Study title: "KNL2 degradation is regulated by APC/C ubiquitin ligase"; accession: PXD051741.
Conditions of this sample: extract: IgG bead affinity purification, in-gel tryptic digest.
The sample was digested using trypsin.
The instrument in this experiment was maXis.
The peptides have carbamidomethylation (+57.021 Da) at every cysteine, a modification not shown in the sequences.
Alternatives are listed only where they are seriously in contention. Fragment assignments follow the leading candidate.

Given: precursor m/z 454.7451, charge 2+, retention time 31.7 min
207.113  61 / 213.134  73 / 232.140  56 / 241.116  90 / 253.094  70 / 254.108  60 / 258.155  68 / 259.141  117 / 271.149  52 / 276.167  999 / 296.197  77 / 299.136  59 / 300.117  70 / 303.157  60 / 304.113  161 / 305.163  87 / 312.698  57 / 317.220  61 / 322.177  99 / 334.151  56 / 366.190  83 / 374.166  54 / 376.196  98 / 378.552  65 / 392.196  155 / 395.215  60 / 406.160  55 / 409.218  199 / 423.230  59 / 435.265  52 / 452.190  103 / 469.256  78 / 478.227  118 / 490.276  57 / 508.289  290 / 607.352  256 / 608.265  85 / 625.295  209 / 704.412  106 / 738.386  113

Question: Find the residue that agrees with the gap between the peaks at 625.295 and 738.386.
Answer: The gap amounts to 113.091; the matching residue is leucine or isoleucine (L/I) at residue mass 113.084.

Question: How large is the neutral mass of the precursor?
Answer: Multiplying (m/z − 1.00728) by 2 gives a neutral mass of 907.476 Da.

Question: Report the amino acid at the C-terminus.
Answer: Arginine (R)

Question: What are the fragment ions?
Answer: 276.17 [y2 +TR], 478.23 [y4 +SD], 625.30 [y5 +F], 738.39 [y6 +I], 258.16 [y2-H2O], 259.14 [y2-NH3], 374.17 [y3-NH3], 608.27 [y5-NH3], 304.11 [int SDT]

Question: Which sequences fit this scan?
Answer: VAIFSDTR (prob. 0.99)
Likely interfering peptide: SDPVVSFR/2 at m/z 453.74, with 300.12 [b3], 409.22 [y3], 508.29 [y4], 607.35 [y5], 704.41 [y6]